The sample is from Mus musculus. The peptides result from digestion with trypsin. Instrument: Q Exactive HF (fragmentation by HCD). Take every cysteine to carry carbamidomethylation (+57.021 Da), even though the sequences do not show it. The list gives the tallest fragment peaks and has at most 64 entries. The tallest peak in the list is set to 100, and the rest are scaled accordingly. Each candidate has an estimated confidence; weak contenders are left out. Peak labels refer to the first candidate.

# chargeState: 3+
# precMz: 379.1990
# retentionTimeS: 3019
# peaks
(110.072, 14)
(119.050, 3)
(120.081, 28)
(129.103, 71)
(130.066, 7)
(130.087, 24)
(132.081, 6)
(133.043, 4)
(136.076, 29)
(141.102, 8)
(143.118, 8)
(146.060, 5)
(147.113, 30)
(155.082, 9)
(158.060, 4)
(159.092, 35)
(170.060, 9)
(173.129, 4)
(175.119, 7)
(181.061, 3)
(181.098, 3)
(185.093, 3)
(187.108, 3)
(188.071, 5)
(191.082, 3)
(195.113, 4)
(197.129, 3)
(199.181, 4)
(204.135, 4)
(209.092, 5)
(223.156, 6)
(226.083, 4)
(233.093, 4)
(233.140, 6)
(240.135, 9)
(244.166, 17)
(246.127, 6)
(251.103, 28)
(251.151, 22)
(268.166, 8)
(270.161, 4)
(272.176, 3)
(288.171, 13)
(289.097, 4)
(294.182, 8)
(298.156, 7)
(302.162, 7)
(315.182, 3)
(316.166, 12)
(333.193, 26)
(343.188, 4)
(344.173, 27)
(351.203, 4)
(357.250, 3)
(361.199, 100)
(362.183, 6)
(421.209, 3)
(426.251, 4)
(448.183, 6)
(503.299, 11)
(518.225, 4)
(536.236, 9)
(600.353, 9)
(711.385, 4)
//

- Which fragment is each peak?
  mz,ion
147.113,y1 +K
333.193,y2 +W
503.299,y4 +GI
600.353,y5 +P
536.236,b4
129.103,y1-H2O
130.087,y1-NH3
315.182,y2-H2O
316.166,y2-NH3
711.385,y6-H2O
518.225,b4-H2O
251.103,a2
268.166,int(PGI)
421.209,int(YKE)
136.076,imm. Y
159.092,imm. W

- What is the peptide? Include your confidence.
  DYKEPGIWK
How sure: 0.99
Next best: n/a

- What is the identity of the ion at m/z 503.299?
  At m/z 503.299: y4, corresponding to the last 4 residues (GIWK), charge 1+.